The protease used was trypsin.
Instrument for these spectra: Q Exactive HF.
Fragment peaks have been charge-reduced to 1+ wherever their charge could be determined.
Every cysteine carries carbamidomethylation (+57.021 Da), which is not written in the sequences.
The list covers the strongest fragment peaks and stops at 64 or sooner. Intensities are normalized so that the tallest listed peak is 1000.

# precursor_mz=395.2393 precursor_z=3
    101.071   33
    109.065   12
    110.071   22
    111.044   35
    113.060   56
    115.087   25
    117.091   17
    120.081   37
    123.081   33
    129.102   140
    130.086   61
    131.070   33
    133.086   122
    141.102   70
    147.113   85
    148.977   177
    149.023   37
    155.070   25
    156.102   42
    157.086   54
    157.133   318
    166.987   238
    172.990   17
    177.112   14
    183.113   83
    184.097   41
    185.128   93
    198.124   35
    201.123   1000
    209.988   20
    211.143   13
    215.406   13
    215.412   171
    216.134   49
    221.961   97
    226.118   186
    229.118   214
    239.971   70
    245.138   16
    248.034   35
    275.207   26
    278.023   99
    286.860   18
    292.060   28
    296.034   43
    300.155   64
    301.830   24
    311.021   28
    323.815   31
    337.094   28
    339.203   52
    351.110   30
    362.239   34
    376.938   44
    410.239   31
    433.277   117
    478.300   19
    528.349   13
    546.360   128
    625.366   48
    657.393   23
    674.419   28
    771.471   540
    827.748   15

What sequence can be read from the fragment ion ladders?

Precursor m/z = 395.2393, charge = 3+, neutral mass = 1182.696 Da.

y series | from C-terminus | start H2O + H+ (19.018):
y1 147.113: +128.095 = K
y2 275.207: +128.094 = K
y3 362.239: +87.032 = S
y4 433.277: +71.038 = A
y5 546.360: +113.083 = L/I
y6 674.419: +128.059 = Q
y7 771.471: +97.052 = P
Subtract the last y ion from the whole peptide (MH+): 412.23 = an unassigned stretch

b series read N-terminus first; origin at a proton (1.007):
b2 229.118: +228.111 = tentatively D + L/I, or E + V, or M + P, order unknown
b3 300.155: +71.037 = A

From b 300.155, y 771.471 and the neutral mass: 113.08 = L/I

That gives {228.111}ALPQLASKK; these steps do not settle the rest. Mass does not tell L from I, so L stands for either.

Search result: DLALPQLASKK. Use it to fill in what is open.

DL weighs 228.111, for the gap of 228.111.
Its calculated mass is 1182.697 Da, and the precursor gives 1182.696.

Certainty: 0.99
Identified fragments: immonium Q 101.071; y_1-H2O+ 129.102; y_1-NH3+ 130.086; y_1+ 147.113; int(LA-CO) 157.133; int(LA) 185.128; int(PQ-CO) 198.124; a_2+ 201.123; int(LP) 211.143; int(SK) 216.134; int(PQ) 226.118; b_2+ 229.118; y_2+ 275.207; b_3+ 300.155; int(LPQ) 339.203; y_3+ 362.239; int(ALPQ) 410.239; y_4+ 433.277; y_9++ 478.300; y_5-H2O+ 528.349; y_5+ 546.360; int(PQLASK) 625.366; y_6-NH3+ 657.393; y_6+ 674.419; y_7+ 771.471